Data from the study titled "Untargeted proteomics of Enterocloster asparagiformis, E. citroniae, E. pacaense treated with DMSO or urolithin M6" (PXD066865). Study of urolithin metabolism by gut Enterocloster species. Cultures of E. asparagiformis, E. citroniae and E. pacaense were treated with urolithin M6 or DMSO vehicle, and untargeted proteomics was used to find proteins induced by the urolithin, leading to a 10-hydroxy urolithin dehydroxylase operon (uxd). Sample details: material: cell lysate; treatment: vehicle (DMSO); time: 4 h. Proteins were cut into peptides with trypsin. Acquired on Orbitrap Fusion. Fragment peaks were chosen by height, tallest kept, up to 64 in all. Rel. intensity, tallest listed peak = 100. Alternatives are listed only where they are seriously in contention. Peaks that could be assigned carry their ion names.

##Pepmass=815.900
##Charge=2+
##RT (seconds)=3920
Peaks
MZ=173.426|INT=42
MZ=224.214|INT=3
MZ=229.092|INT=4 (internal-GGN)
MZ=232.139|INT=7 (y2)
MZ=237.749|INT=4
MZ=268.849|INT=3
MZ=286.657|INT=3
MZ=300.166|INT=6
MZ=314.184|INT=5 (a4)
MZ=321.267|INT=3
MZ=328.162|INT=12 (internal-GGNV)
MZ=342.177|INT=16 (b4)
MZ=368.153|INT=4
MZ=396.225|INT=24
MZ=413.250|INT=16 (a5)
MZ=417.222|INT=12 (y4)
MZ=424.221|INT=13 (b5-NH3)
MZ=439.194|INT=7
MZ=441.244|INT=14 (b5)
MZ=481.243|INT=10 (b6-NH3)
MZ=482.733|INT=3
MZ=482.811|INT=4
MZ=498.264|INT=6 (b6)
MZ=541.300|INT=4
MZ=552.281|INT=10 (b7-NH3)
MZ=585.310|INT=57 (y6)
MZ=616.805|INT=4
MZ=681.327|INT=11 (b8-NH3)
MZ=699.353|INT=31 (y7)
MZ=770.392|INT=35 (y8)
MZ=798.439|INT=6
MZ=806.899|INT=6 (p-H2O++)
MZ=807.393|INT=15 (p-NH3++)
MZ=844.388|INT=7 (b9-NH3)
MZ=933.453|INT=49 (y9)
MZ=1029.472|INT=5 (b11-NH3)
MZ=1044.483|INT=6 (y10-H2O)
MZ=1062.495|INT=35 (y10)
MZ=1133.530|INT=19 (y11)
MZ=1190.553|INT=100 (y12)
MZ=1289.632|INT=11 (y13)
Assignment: LGGNVGAEYANPAGQGR
ID confidence: 0.99
PTMs: none
Elemental formula: C68H107N23O24
Monoisotopic mass: 1629.7859 Da
Backbone bonds with an ion: 10 of 16